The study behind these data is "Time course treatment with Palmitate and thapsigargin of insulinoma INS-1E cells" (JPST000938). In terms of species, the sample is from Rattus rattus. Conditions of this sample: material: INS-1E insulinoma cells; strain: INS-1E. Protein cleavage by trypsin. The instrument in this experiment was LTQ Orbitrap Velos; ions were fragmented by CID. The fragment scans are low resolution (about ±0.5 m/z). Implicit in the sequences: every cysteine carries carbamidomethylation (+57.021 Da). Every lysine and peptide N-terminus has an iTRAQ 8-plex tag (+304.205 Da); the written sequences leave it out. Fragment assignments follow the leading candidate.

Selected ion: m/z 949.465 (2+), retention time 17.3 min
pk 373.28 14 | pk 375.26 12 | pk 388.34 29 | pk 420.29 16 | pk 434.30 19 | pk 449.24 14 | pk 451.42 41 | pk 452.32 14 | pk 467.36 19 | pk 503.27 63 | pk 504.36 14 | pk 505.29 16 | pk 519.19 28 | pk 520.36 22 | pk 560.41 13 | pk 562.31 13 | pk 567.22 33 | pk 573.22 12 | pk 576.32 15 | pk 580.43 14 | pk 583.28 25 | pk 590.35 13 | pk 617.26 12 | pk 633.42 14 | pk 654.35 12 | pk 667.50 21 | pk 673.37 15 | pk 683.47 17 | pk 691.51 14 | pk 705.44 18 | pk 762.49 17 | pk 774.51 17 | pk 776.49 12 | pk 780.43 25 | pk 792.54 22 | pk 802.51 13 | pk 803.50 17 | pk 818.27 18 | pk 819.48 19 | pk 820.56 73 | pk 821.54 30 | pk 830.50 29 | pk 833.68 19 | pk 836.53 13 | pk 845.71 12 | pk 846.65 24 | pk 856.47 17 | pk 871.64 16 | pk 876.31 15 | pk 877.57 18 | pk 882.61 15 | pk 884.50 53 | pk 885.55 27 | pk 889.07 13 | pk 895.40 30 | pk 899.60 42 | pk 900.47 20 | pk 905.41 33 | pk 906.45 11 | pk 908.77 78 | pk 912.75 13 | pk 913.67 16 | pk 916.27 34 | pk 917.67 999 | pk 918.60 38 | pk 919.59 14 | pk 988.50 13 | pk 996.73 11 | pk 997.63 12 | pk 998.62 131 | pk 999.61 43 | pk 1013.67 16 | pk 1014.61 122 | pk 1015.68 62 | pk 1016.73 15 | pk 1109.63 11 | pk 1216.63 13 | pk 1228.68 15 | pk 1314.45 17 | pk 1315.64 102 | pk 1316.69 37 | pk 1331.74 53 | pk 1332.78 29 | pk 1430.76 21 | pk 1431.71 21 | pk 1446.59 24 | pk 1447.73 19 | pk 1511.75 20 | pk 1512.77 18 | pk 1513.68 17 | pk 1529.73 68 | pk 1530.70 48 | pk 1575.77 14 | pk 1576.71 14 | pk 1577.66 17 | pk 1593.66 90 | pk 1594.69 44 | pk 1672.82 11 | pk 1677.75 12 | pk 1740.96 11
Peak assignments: 451.42 y1; 667.50 y3; 830.50 y4; 1014.61 y6; 1331.74 y9; 567.22 b2; 1015.68 y6 M+1; 1332.78 y9 M+1
Assignment: M[+15.9949]DSTEP[+15.9949]AYSEK
Confidence: 30%
Observed mass: 1896.915 Da